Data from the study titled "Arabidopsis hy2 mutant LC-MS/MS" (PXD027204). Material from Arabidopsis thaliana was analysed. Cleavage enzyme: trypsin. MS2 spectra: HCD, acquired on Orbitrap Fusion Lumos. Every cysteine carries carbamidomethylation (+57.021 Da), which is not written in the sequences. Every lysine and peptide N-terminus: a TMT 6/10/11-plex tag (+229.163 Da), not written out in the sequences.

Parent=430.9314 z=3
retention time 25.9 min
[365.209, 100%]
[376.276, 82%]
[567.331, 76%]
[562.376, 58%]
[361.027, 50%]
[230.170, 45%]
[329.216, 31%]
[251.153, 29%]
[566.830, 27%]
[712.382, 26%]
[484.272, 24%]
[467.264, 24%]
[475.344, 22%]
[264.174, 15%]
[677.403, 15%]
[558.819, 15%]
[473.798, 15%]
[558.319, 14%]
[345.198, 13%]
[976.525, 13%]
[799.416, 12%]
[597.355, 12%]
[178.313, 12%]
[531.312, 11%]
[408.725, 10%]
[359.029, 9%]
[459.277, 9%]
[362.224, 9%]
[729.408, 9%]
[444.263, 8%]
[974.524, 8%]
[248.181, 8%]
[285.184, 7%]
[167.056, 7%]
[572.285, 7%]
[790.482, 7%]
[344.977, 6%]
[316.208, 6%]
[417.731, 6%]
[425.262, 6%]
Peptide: DRIDSVK
Certainty: 0.99
Formula: C50[13C]8H101N13[15N]2O17 | Precursor error: +1.1 ppm | Share of listed intensity explained: 56% | Backbone bonds with an ion: 6 of 6 | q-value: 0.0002 | Order not shown by the fragments: none
Explained peaks: 230.170 -> whole tag, 251.153 -> b2^2, 345.198 -> b1, 365.209 -> b4^2, 376.276 -> y1, 408.725 -> b5^2, 473.798 -> y6^2, 475.344 -> y2, 484.272 -> b2-NH3, 562.376 -> y3, 597.355 -> b3-NH3, 677.403 -> y4, 712.382 -> b4-NH3, 729.408 -> b4, 790.482 -> y5, 799.416 -> b5-NH3